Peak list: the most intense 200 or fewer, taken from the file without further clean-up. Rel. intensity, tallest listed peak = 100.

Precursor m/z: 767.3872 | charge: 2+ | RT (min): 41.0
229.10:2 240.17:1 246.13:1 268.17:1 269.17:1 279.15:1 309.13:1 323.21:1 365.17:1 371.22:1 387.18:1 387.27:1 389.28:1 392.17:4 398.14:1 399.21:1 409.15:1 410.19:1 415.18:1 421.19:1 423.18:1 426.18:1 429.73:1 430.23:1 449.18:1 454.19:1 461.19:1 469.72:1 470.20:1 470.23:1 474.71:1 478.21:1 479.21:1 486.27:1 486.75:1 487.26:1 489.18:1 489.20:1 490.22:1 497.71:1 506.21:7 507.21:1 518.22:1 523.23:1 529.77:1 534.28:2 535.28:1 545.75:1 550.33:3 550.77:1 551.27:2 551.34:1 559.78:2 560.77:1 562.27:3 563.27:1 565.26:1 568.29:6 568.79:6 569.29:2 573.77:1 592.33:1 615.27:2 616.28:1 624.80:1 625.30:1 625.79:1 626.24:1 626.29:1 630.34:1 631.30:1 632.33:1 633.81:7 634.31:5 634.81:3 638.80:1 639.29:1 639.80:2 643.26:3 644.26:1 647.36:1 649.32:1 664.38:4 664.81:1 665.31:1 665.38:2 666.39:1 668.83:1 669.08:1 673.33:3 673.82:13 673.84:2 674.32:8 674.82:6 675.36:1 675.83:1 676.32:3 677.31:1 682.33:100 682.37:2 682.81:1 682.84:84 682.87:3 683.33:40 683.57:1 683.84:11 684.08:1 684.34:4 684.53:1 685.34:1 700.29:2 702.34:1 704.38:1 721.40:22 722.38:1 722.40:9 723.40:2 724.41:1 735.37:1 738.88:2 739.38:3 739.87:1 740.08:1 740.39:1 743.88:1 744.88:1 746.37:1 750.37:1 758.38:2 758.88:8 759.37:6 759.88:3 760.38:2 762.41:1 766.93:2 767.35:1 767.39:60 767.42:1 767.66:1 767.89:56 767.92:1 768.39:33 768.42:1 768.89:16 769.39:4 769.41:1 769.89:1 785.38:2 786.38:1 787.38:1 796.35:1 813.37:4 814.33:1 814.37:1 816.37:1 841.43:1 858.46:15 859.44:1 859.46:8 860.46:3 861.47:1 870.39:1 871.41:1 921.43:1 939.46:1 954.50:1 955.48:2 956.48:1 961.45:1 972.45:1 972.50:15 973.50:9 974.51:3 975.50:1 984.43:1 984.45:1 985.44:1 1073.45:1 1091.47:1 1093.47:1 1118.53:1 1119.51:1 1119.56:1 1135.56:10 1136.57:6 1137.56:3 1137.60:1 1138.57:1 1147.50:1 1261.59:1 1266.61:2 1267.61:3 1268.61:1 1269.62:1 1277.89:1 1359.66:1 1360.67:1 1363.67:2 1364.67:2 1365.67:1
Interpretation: GLPMYNHGNYLVR (secure, 99%)
Modifications: none | Chemical formula: C69H104N20O18S | Calculated monoisotopic mass: 1532.7558 Da | Precursor mass error: +2.6 ppm | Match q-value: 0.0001
Matched peaks:
387.27 → y3
550.33 → y4
664.38 → y5
721.40 → y6
858.46 → y7
429.73 → y7²⁺
972.50 → y8
486.75 → y8²⁺
1135.56 → y9
568.29 → y9²⁺
1266.61 → y10
633.81 → y10²⁺
1363.67 → y11
682.33 → y11²⁺
738.88 → y12²⁺
268.17 → b3
399.21 → b4
562.27 → b5
676.32 → b6
813.37 → b7
870.39 → b8
984.43 → b9
1147.50 → b10
1359.66 → b12
647.36 → y5-NH3
704.38 → y6-NH3
841.43 → y7-NH3
955.48 → y8-NH3
1118.53 → y9-NH3
559.78 → y9-NH3²⁺
625.30 → y10-NH3²⁺
673.82 → y11-NH3²⁺
796.35 → b7-NH3
240.17 → a3
534.28 → a5
785.38 → a7
1119.51 → a10
758.38 → precursor-H2O²⁺
758.88 → precursor-NH3²⁺
767.39 → precursor²⁺
229.10 → int(PM)
392.17 → int(PMY)
409.15 → int(MYN)
423.18 → int(NHGN)
506.21 → int(PMYN)
643.26 → int(PMYNH)
700.29 → int(PMYNHG)
269.17 → b3 13C
430.23 → y7²⁺ 13C
487.26 → y8²⁺ 13C
507.21 → int(PMYN) 13C
535.28 → a5 13C
551.34 → y4 13C
563.27 → b5 13C
568.79 → y9²⁺ 13C
569.29 → y9²⁺ 13C2
625.79 → y10-NH3²⁺ 13C
626.29 → y10-NH3²⁺ 13C2
634.31 → y10²⁺ 13C
634.81 → y10²⁺ 13C2
644.26 → int(PMYNH) 13C
665.38 → y5 13C
666.39 → y5 13C2
674.32 → y11-NH3²⁺ 13C
674.82 → y11-NH3²⁺ 13C2
677.31 → b6 13C
682.84 → y11²⁺ 13C
683.33 → y11²⁺ 13C2
683.84 → y11²⁺ 13C3
722.40 → y6 13C
723.40 → y6 13C2
724.41 → y6 13C3
739.38 → y12²⁺ 13C
739.87 → y12²⁺ 13C2
767.89 → precursor²⁺ 13C
768.39 → precursor²⁺ 13C2
768.89 → precursor²⁺ 13C3
786.38 → a7 13C
787.38 → a7 13C2
814.37 → b7 13C
859.46 → y7 13C
860.46 → y7 13C2
861.47 → y7 13C3
956.48 → y8-NH3 13C
973.50 → y8 13C
974.51 → y8 13C2
985.44 → b9 13C
1136.57 → y9 13C
1137.56 → y9 13C2
1138.57 → y9 13C3
1267.61 → y10 13C
1268.61 → y10 13C2
1269.62 → y10 13C3
1360.67 → b12 13C
1364.67 → y11 13C
1365.67 → y11 13C2

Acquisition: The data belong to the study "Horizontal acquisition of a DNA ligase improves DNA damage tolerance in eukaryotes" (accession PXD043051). The sample is from Adineta vaga. Protease: trypsin. Spectra from timsTOF Pro.